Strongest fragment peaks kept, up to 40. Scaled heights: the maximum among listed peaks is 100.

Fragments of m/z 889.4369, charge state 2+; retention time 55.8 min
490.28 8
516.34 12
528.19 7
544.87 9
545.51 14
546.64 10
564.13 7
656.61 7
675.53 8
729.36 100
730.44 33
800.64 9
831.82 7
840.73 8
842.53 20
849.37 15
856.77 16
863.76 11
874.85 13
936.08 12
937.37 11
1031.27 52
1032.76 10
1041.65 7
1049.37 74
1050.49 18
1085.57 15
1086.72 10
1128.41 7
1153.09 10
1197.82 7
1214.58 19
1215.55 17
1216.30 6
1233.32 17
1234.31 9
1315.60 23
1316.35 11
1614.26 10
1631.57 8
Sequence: no confident match

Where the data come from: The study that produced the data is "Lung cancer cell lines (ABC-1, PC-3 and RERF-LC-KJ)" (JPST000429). Sample species: Homo sapiens. Recorded for this sample: strain: ABC-1; material: cells; health: lung adenocarcinoma. Digestion enzyme: trypsin. Acquisition: CID on LTQ Orbitrap. MS2 resolution: low (0.5 m/z tolerance).